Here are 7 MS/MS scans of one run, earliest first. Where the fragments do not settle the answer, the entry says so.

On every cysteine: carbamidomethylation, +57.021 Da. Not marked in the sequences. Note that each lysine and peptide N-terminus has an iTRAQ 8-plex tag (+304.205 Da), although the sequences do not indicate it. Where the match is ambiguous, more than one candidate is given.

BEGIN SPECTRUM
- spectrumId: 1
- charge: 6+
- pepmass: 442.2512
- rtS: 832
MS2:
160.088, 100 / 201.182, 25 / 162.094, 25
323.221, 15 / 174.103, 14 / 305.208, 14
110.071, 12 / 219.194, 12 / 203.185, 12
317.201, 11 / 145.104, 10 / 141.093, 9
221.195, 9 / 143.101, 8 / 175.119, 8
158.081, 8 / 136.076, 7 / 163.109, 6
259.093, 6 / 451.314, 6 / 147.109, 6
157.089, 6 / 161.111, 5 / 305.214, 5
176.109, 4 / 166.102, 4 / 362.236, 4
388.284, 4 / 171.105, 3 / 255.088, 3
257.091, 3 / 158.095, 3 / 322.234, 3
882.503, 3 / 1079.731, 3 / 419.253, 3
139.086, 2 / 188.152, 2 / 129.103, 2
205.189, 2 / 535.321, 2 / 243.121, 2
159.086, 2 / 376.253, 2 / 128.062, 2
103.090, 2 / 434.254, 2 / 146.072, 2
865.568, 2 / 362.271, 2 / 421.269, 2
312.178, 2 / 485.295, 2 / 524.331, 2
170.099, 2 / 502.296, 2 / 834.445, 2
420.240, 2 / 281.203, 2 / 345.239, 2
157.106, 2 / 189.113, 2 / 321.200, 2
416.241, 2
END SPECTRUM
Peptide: no reliable match

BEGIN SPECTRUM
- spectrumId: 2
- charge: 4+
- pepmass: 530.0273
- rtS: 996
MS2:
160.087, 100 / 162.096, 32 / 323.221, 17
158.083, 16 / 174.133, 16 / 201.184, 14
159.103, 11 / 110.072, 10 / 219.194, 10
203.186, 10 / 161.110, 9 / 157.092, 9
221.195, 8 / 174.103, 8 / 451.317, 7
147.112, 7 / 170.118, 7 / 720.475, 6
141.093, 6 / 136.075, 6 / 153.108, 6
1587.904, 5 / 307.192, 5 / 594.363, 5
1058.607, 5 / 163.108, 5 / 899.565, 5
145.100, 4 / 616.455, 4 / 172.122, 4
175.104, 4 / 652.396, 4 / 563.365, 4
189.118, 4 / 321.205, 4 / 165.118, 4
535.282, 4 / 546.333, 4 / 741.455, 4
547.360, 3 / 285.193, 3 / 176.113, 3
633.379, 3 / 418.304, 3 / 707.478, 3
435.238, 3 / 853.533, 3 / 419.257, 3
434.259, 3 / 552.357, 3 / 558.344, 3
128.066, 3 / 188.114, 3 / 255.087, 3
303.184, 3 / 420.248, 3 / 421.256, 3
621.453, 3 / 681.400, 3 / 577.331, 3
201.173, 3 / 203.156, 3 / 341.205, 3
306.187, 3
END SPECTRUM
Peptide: no reliable match

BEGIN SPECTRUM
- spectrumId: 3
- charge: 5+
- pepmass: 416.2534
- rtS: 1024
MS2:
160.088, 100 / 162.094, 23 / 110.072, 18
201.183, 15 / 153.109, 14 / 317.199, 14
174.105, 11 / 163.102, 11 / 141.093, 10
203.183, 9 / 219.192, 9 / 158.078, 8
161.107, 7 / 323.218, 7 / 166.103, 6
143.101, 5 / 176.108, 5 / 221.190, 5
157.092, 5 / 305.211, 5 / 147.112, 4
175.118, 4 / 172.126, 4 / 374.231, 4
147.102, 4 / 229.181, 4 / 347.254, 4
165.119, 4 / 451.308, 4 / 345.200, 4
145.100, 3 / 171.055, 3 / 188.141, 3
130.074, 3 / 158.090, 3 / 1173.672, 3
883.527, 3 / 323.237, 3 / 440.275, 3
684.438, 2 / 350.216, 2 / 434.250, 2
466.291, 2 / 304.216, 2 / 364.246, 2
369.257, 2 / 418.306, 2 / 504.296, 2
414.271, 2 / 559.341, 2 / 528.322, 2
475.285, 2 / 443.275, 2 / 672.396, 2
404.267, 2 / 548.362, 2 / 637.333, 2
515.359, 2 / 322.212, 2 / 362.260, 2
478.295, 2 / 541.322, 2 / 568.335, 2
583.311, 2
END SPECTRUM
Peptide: no peptide assigned

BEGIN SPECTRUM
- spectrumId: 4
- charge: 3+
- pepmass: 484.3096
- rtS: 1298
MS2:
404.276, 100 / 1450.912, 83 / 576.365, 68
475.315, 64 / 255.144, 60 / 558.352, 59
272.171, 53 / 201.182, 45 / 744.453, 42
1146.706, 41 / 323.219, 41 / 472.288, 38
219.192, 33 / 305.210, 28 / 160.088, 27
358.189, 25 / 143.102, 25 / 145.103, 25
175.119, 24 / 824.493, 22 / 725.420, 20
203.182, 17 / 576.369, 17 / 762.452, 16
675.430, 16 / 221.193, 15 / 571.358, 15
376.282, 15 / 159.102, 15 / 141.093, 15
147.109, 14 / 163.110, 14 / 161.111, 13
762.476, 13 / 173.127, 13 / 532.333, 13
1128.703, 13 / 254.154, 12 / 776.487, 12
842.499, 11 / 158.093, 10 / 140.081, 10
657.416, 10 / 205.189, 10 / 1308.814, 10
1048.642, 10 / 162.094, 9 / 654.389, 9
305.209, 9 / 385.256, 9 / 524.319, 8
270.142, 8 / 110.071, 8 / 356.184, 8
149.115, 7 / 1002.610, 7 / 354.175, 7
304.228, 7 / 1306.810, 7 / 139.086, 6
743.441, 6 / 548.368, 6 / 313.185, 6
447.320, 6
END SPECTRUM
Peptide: LKESLPR, probability 80%
Fragment ions:
- 158.093: y1-NH3
- 175.119: y1
- 255.144: y2-NH3
- 272.171: y2
- 305.210: intact tag
- 385.256: y3
- 472.288: y4
- 1048.642: b4-H2O
- 1450.912: precursor

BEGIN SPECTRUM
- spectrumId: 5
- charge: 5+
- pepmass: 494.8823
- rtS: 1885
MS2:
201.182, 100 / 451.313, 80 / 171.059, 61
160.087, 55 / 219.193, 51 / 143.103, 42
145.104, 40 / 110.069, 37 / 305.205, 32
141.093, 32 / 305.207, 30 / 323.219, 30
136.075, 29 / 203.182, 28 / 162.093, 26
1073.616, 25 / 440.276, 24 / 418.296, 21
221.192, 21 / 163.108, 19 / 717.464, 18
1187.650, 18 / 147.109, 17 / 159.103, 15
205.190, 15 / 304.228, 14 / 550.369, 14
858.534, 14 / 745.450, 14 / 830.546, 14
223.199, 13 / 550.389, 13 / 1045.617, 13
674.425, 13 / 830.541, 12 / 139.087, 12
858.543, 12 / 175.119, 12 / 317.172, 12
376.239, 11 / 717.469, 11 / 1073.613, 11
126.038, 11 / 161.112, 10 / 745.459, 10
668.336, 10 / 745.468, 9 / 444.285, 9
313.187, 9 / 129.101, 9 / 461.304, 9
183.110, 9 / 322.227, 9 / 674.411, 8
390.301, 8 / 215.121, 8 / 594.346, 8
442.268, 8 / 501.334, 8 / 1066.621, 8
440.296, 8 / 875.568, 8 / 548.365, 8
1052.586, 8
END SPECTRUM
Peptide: unknown

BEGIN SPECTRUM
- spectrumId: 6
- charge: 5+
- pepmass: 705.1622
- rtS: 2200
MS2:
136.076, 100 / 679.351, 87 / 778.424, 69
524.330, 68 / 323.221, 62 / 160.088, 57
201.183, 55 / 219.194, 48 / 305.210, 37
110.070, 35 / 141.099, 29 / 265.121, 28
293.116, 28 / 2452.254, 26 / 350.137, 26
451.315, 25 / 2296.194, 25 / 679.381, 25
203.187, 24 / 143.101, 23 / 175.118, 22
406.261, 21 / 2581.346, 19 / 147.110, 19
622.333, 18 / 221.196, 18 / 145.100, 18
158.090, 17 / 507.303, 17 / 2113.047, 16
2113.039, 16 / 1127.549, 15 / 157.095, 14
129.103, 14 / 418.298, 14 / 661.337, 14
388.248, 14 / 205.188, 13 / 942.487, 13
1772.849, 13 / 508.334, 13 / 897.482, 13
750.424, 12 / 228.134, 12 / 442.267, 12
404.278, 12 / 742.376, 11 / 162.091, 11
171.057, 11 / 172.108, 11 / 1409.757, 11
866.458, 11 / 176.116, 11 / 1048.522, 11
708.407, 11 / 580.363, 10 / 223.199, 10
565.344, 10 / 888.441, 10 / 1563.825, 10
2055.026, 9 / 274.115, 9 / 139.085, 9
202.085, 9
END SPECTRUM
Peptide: no reliable match

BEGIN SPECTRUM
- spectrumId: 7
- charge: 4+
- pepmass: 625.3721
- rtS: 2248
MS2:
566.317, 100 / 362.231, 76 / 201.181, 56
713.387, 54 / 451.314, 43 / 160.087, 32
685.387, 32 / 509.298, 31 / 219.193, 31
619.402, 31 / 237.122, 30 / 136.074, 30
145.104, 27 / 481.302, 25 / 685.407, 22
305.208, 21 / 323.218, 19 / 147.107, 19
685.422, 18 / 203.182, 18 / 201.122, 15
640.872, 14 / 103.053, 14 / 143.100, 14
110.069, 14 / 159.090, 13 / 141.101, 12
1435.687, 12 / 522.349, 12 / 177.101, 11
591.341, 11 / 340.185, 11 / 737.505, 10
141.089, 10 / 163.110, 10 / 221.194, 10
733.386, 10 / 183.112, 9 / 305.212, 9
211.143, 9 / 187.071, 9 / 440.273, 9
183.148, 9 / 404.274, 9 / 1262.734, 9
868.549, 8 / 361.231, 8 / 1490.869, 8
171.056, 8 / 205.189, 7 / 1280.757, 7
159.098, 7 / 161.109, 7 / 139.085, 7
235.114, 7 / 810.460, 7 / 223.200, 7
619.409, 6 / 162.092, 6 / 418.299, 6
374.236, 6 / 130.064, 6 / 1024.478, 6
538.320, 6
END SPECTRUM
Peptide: KMPESVPLEFIPAK, probability 90%
Matched intensity: 15%
Fragment ions:
- 305.208: intact tag
- 440.273: y5 2+
- 451.314: y1
- 522.349: y2
- 591.341: b5 2+
- 619.409: y3
- 640.872: b6 2+
- 737.505: b1
- 810.460: b9 2+
- 868.549: b2
- 1262.734: b6-H2O
- 1280.757: b6
- 1490.869: b8

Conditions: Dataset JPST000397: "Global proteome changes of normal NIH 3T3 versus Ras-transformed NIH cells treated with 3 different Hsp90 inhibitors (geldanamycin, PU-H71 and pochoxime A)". Source species: Mus musculus. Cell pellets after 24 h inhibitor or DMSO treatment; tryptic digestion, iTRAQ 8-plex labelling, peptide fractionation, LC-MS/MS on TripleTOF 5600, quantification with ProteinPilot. The sample: material: cultured fibroblast cells; time: 24 h treatment; medium: DMEM with 10% fetal bovine serum; mixed in run: normal NIH-3T3 and Ras-transformed NIH-3T3 cells treated with vehicle (DMSO), geldanamycin, PU-H71 or pochoxime A. Proteolysis: trypsin. Recorded on TripleTOF 5600.